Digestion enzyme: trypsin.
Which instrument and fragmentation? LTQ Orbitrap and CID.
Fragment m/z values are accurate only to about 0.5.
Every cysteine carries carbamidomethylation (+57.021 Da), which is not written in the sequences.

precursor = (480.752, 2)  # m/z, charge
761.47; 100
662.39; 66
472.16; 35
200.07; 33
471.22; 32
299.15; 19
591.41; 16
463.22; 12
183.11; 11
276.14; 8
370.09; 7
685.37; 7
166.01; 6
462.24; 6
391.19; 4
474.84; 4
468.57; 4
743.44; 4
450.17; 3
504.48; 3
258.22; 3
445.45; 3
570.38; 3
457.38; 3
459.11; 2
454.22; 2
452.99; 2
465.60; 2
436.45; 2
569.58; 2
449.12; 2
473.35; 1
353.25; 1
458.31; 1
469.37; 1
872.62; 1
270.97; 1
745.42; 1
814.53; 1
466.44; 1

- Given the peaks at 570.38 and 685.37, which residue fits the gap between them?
  A gap of 114.99 fits aspartate (D), residue mass 115.03.

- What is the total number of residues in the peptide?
  Its length is 9 residues.

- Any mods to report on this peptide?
  No.

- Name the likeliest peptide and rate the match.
  AQVASLDEK
Probability correct: 99%

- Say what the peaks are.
  183.11 is b2-NH3 | 200.07 is b2 | 258.22 is y2-H2O | 276.14 is y2 | 299.15 is b3 | 370.09 is b4 | 391.19 is y3 | 445.45 is y8++ | 457.38 is b5 | 472.16 is p-H2O++ | 504.48 is y4 | 570.38 is b6 | 591.41 is y5 | 662.39 is y6 | 685.37 is b7 | 743.44 is y7-H2O | 761.47 is y7

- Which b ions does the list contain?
  b2, b3, b4, b5, b6 and b7.

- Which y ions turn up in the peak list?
  y2, y3, y4, y5, y6, y7 and y8.

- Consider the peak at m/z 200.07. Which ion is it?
  The annotation at m/z 200.07 is b2, which stands for the first 2 residues (AQ), charge 1+.

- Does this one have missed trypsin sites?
  None.